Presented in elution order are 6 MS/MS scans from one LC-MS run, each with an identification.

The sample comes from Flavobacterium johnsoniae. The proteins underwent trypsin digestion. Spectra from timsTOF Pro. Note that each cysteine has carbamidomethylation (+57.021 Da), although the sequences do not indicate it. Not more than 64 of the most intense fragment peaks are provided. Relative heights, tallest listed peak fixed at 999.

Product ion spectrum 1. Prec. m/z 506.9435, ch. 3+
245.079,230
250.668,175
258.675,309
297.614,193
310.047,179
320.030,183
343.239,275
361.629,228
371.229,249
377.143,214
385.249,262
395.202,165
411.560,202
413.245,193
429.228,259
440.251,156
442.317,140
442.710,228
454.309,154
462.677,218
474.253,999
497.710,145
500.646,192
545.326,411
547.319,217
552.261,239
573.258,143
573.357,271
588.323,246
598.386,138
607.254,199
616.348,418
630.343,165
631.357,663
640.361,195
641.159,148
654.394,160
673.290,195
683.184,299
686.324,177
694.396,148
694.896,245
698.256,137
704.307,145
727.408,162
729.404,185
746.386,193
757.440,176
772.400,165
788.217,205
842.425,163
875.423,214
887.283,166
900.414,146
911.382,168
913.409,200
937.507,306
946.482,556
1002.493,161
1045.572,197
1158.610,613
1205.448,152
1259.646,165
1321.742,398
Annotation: 946.482 = y8, 1045.572 = y9, 630.343 = y11++, 694.396 = y12++, 1002.493 = b9, 429.228 = y7-H2O++, 694.896 = y12++ iso1
Peptide call: MKTLVAENDELKK
Confidence: 90%
Could also be: nothing close

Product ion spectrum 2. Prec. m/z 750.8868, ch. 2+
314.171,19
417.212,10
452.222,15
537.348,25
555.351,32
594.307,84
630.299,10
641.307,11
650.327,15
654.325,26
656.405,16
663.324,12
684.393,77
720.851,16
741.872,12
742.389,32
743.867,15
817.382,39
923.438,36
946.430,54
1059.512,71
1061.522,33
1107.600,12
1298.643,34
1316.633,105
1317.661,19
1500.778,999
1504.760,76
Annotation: 452.222 = y3, 654.325 = y5, 817.382 = y6, 946.430 = y7, 1059.512 = y8, 594.307 = y9++, 1316.633 = y10, 314.171 = b3, 555.351 = b5, 684.393 = b6, 1298.643 = y10-H2O, 1500.778 = parent
Peptide call: AIEKLEYTTNYR
Confidence: 99%
Could also be: nothing close

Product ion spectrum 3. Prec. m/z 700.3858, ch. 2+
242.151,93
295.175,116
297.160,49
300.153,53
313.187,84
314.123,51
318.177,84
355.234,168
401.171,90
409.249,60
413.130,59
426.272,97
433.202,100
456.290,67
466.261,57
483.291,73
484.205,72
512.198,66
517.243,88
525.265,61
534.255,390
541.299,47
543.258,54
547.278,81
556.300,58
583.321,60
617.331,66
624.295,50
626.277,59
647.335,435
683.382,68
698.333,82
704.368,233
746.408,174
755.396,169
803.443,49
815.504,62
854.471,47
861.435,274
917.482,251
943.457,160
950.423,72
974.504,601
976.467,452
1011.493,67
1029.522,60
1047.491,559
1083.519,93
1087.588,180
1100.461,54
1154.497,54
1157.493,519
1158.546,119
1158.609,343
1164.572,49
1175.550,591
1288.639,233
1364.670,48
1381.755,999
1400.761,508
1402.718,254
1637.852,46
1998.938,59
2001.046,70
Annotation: 617.331 = y6, 704.368 = y7, 803.443 = y8, 917.482 = y10, 974.504 = y11, 1087.588 = y12, 1158.609 = y13, 242.151 = b2, 313.187 = b3, 426.272 = b4, 483.291 = b5, 854.471 = b10, 295.175 = b3-H2O, 409.249 = b4-NH3, 466.261 = b5-NH3
Peptide call: QIAIGGGVSANSGIR
Confidence: 99%
Could also be: nothing close
Likely also present: LLQADDVITNNGK/2 at m/z 700.87, with 318.177 = y3, 355.234 = b3, 541.299 = b5, 755.396 = b7

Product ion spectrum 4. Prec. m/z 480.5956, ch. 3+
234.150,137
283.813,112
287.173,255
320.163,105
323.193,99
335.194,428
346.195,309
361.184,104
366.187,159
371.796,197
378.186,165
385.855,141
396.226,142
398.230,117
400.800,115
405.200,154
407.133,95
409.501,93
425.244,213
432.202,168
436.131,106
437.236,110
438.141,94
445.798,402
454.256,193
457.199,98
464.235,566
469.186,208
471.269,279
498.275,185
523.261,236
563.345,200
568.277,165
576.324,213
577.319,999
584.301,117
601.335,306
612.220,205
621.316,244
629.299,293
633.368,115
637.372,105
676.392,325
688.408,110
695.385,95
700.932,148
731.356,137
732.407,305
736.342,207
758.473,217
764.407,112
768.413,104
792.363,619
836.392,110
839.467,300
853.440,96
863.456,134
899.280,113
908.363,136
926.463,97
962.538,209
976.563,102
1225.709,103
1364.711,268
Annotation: 335.194 = y3, 464.235 = y4, 577.319 = y5, 676.392 = y6, 839.467 = y7, 601.335 = b5, 764.407 = b6, 863.456 = b7, 976.563 = b8, 584.301 = b5-NH3
Peptide call: FKEPVYVLETSK
Confidence: 90%
Could also be: nothing close

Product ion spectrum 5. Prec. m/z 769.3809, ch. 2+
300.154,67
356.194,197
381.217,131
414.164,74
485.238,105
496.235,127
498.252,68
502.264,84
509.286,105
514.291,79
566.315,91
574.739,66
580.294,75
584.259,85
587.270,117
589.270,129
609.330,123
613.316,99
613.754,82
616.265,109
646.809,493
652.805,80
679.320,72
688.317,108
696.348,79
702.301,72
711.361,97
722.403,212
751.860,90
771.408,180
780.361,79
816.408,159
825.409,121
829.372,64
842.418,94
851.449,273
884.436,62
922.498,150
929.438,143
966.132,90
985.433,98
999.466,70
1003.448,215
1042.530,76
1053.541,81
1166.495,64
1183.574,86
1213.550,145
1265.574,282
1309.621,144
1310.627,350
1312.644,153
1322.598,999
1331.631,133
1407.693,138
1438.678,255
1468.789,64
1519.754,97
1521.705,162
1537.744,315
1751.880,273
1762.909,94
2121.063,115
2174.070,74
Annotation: 381.217 = y3, 496.235 = y4, 609.330 = y5, 722.403 = y6, 851.449 = y7, 922.498 = y8, 1053.541 = y9, 1310.627 = y11, 1438.678 = y12, 356.194 = b3, 485.238 = b4, 616.265 = b5, 929.438 = b8, 1042.530 = b9, 646.809 = y11-H2O++
Peptide call: VQQEMAEIIDSKF
Confidence: 99%
Could also be: nothing close

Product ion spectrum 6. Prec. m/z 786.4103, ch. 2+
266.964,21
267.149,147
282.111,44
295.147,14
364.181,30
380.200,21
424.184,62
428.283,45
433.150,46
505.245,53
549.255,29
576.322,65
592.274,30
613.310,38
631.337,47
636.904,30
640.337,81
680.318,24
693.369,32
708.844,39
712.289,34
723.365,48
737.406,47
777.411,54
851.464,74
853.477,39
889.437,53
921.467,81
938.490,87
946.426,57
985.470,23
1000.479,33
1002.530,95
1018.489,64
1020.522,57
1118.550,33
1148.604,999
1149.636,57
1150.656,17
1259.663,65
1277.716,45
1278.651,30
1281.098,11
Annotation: 737.406 = y6, 851.464 = y7, 938.490 = y8, 295.147 = b2, 424.184 = b3, 921.467 = y8-NH3, 1259.663 = y11-H2O, 1018.489 = b9-NH3, 267.149 = a2, 777.411 = parent-H2O++
Peptide call: FFEPLSNSINYLK
Confidence: 90%
Could also be: nothing close